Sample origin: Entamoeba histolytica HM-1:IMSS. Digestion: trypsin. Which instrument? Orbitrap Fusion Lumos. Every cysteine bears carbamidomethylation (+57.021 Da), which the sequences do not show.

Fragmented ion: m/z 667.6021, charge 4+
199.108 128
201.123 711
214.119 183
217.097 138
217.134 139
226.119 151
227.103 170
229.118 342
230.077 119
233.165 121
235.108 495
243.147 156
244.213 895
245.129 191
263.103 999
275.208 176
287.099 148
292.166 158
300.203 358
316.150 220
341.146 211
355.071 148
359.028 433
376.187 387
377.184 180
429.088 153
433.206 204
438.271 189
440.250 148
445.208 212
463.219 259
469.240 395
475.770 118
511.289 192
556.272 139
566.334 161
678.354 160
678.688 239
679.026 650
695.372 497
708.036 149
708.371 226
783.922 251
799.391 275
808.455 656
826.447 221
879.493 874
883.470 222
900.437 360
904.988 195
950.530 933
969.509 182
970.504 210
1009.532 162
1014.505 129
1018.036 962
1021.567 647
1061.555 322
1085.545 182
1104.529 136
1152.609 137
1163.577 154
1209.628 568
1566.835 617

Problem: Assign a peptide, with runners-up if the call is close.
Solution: AVFDLSPENKPFLGMAAAIEQYKK
Estimated confidence: confident

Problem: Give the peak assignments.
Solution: 199.11 = int. PE-CO, 201.12 = int. LS, 214.12 = int. AAA, 217.13 = int. PF-CO, 227.10 = int. PE, 229.12 = int. DL, 235.11 = int. FD-CO, 243.15 = int. NK, 245.13 = int. PF, 263.10 = int. FD, 275.21 = y2+, 292.17 = int. YK, 316.15 = int. DLS, 341.15 = int. PEN, 376.19 = int. FDL, 433.21 = b4+, 438.27 = y3+, 440.25 = y7++, 463.22 = int. FDLS, 469.24 = int. PENK, 475.77 = y8++, 511.29 = y9++, 566.33 = y4+, 679.03 = y18+++, 695.37 = y5+, 708.04 = y19+++, 708.37 = y19+++ 13C, 783.92 = y14++, 808.46 = y6+, 879.49 = y7+, 904.99 = y16++, 950.53 = y8+, 969.51 = y17++, 1009.53 = y18-NH3++, 1018.04 = y18++, 1021.57 = y9+, 1061.56 = y19++, 1152.61 = y10+, 1209.63 = y11+, 1566.84 = y14+

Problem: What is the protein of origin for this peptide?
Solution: Copine, putative (EHI_163260, C4MBJ7), residues 107 to 130.